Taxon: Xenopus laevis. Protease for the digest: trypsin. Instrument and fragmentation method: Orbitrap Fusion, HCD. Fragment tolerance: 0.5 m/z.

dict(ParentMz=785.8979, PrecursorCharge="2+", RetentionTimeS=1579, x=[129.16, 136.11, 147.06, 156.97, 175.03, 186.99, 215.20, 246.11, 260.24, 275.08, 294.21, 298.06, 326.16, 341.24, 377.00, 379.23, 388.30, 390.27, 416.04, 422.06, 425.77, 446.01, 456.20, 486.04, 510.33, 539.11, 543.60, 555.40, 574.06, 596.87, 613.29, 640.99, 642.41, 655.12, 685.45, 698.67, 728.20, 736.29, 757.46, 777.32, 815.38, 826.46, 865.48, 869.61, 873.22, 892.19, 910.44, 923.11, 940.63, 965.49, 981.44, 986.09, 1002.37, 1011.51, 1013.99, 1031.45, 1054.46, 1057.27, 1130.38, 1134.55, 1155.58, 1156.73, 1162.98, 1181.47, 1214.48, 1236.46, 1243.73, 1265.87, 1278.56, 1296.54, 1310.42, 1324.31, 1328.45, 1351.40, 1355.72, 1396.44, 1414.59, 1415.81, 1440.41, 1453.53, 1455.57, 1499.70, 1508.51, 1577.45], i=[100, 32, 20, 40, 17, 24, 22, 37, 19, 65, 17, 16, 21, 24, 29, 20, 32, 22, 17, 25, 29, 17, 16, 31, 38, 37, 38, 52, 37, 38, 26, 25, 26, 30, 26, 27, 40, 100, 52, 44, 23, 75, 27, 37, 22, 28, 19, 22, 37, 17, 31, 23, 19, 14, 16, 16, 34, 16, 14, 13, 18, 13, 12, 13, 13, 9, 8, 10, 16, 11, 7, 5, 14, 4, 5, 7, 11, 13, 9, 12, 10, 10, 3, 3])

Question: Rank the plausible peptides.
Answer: VGSGDTNNFQYLKK 99%

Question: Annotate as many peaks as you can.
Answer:
ion	m/z
a2 or y1-18	129.16
imm Y	136.11
y1	147.06
b2	156.97
y2	275.08
y3	388.30
b5	416.04
b7-18	613.29
y13^2	736.29
parent-18^2	777.32
y6	826.46
b9	892.19
y7	940.63
b10-18	1002.37
y8	1054.46
y9	1155.58
y9 M+1	1156.73
b12-18	1278.56
b12	1296.54
y11-17	1310.42
y12	1414.59

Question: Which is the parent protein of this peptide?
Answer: N-acetylneuraminate-9-phosphate synthase (nans.S, Q6IRP2), residues 132 to 145.

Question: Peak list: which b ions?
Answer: b2, b5, b9 and b12.

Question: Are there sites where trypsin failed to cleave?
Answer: 1 in total, after K13.

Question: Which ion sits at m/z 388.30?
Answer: The peak at m/z 388.30 belongs to y3, i.e. the last 3 residues (LKK), charge 1+.